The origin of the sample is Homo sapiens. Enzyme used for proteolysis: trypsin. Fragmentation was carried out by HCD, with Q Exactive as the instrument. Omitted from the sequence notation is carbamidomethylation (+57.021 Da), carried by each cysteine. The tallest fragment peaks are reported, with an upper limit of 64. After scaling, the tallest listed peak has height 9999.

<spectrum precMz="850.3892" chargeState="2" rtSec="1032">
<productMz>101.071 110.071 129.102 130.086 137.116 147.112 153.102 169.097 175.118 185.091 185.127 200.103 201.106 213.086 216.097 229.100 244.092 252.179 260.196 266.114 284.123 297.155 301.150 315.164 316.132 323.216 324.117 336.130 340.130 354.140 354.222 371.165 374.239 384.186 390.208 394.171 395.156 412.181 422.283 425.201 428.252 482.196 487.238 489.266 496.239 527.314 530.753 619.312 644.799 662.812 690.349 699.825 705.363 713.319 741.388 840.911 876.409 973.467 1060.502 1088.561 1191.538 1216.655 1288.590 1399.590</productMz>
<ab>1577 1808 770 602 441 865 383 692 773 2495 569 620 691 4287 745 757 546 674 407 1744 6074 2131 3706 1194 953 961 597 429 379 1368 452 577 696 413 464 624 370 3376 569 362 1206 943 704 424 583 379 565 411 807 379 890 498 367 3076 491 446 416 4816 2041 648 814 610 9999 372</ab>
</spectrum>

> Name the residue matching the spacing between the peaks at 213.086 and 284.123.
The difference is 71.037, which corresponds to alanine (A), residue mass 71.037.

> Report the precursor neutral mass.
Take the m/z, subtract 1.00728, multiply what remains by 2, and you get 1698.764 Da.

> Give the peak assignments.
175.118 [y1 +R], 390.208 [y4 +SGA], 619.312 [y6 +TQ], 690.349 [y7 +A], 876.409 [y9 +GE], 973.467 [y10 +P], 487.238 [y10^2+], 1060.502 [y11 +S], 530.753 [y11^2+], 1191.538 [y12 +M], 1288.590 [y13 +P], 644.799 [y13^2+], 213.086 [b2 +DP], 284.123 [b3 +A], 412.181 [b4 +Q], 699.825 [y14-H2O^2+], 266.114 [b3-H2O], 394.171 [b4-H2O], 395.156 [b4-NH3], 185.091 [a2], 384.186 [a4], 169.097 [internal-PA], 200.103 [internal-AQ], 201.106 [internal-PM-CO], 216.097 [internal-QS], 229.100 [internal-PM], 297.155 [internal-PAQ], 301.150 [internal-ATQ], 316.132 [internal-PMS], 101.071 [imm(Q)]

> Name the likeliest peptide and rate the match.
DPAQPMSPGEATQSGAR (0.99)

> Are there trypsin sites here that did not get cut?
None were missed.

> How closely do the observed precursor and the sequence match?
The calculated m/z is 850.3889, so the error is +0.4 ppm.